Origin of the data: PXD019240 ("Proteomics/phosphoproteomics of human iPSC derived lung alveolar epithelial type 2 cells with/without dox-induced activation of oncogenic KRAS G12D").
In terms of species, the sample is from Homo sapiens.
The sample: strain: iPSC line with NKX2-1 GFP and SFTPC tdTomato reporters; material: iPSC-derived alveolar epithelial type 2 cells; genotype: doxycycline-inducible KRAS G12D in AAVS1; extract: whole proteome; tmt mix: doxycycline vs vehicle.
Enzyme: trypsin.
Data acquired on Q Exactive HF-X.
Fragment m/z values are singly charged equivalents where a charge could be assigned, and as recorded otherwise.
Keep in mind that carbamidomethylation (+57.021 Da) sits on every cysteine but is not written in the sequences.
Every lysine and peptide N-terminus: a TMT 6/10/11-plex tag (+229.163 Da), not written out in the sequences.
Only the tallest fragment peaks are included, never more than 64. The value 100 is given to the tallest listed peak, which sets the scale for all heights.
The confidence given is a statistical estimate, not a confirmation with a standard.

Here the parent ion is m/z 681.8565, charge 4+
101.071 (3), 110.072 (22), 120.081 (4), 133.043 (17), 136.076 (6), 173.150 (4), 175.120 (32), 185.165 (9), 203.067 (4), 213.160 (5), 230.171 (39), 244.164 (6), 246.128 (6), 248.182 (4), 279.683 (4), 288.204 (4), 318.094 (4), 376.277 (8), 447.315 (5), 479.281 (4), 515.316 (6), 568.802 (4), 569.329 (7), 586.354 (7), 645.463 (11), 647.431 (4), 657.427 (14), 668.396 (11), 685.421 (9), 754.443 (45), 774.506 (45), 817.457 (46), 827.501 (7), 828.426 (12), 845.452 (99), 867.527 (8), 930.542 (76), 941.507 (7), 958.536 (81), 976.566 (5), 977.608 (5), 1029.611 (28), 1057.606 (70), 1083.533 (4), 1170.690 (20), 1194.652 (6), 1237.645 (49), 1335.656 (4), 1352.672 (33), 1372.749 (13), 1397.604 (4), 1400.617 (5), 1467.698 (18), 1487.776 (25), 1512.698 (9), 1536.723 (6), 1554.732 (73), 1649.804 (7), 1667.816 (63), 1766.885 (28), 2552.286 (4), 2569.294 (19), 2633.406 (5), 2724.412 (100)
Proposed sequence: REAVCIVLSDDTCSDEKIR
Estimated confidence: 99%
Elemental formula: C107[13C]8H196N30[15N]2O39S2
Monoisotopic mass: 2723.3988 Da
Mass error: -0.7 ppm
Share of listed intensity explained: 85%
Backbone bonds with an ion: 16 of 18
Measured neutral mass: 2723.397 Da
Order not fixed by the main ion series: R1-E2, S14-D15
Peak labels:
101.071 3 ?
110.072 22 ?
120.081 4 ?
133.043 17 Imm-C(cam)
136.076 6 ?
173.150 4 ?
175.120 32 y1
185.165 9 int(IV-CO)
203.067 4 int(SD)
213.160 5 int(IV)
230.171 39 whole tag
244.164 6 ?
246.128 6 ?
248.182 4 ?
279.683 4 ?
288.204 4 y2
318.094 4 int(SDD)
376.277 8 ?
447.315 5 ?
479.281 4 ?
515.316 6 b2
568.802 4 y7++
569.329 7 b3-NH3
586.354 7 b3
645.463 11 y3
647.431 4 ?
657.427 14 a4
668.396 11 b4-NH3
685.421 9 b4
754.443 45 ?
774.506 45 y4
817.457 46 a5
827.501 7 ?
828.426 12 b5-NH3
845.452 99 b5
867.527 8 ?
930.542 76 a6
941.507 7 b6-NH3
958.536 81 b6
976.566 5 y6
977.608 5 ?
1029.611 28 a7
1057.606 70 b7
1083.533 4 ?
1170.690 20 b8
1194.652 6 ?
1237.645 49 y8
1335.656 4 y9-NH3
1352.672 33 y9
1372.749 13 b10
1397.604 4 ?
1400.617 5 ?
1467.698 18 y10
1487.776 25 b11
1512.698 9 ?
1536.723 6 y11-H2O
1554.732 73 y11
1649.804 7 y12-H2O
1667.816 63 y12
1766.885 28 y13
2552.286 4 ?
2569.294 19 ?
2633.406 5 ?
2724.412 100 precursor